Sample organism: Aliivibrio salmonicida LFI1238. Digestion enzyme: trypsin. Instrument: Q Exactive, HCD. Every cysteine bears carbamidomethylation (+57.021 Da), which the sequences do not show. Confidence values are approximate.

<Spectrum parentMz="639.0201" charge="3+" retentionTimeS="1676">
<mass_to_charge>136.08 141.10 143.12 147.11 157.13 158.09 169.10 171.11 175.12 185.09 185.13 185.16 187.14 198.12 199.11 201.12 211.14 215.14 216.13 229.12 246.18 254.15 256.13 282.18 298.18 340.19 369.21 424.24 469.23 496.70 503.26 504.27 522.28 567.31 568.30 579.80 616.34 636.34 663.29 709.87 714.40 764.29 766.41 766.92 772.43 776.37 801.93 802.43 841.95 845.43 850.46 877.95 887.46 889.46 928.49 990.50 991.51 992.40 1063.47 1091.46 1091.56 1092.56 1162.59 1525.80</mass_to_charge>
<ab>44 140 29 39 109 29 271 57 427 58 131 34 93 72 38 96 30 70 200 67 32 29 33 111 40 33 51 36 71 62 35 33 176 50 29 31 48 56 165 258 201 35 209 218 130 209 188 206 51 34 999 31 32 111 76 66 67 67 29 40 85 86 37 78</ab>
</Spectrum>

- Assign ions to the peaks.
  141.10 → int PA-CO
157.13 → int AI-CO
158.09 → y1-NH3
169.10 → int PA
175.12 → y1
185.13 → int AI
198.12 → b2-H2O
199.11 → b2-NH3
216.13 → b2
282.18 → int PAI
503.26 → y4
522.28 → y9 2+
567.31 → y15 3+
579.80 → y10 2+
616.34 → y5
636.34 → y11 2+
709.87 → y12 2+
766.41 → y13 2+
766.92 → y13 2+ 13C
772.43 → y7
801.93 → y14 2+
802.43 → y14 2+ 13C
841.95 → y15-NH3 2+
850.46 → y15 2+
887.46 → y8

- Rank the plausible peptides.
  #1 SKPAIFIDRDGVINVDR (very strong)
Probably mixed in: VEESRDEM(+15.99)VLPLEEVK, 3+, precursor 639.99. Ions: y1 147.11, b2 229.12, y2 246.18, y4 504.27, y6 714.40, b8 992.40, b9 1091.46